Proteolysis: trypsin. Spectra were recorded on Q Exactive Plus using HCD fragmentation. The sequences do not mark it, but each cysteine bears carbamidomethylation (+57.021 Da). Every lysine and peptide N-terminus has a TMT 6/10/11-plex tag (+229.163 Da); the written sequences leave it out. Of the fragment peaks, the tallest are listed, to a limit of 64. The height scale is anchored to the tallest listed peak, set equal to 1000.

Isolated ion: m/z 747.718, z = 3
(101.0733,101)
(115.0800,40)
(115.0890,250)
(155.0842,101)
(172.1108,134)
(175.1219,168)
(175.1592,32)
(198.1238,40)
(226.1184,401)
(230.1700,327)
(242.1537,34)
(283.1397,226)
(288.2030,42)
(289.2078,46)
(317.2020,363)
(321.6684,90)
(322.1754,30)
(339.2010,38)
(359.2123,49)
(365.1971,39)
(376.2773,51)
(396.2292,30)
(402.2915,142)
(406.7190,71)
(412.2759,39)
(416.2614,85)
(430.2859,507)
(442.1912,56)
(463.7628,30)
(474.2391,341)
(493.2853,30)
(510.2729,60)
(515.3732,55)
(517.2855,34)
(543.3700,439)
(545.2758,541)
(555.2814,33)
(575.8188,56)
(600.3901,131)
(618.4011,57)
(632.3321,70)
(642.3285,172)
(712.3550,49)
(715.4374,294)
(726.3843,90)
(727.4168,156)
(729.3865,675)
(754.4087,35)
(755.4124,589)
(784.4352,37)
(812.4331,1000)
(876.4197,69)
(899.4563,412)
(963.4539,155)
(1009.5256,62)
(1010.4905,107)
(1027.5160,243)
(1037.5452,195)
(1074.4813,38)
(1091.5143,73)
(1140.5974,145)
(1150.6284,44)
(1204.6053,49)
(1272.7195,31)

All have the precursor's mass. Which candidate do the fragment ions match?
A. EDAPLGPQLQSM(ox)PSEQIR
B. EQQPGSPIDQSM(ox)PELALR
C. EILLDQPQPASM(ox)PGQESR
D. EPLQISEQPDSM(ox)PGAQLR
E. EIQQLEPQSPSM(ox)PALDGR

A
Totals of matched b and y ions: 17 for A, 3 for B, 2 for C, 4 for D and 2 for E.

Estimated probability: 99%
Interpreted peaks: 198.12 (internal PQ-CO); 226.12 (internal PQ); 230.17 (intact tag); 283.14 (internal GPQ); 288.20 (y2); 339.20 (internal PQL); 359.21 (b1); 365.20 (y6²⁺); 416.26 (y3); 442.19 (internal PSEQ); 474.24 (b2); 517.29 (a3); 545.28 (b3); 632.33 (y5); 642.33 (b4); 712.36 (y6-NH3); 726.38 (parent-CH4SO³⁺); 727.42 (a5); 729.39 (y6); 755.41 (b5); 784.44 (a6); 812.43 (b6); 876.42 (y7); 899.46 (y8-CH4SO); 963.45 (y8); 1027.52 (y9-CH4SO); 1037.55 (b8); 1074.48 (y9-NH3); 1091.51 (y9); 1140.60 (y10-CH4SO); 1150.63 (b9); 1204.61 (y10)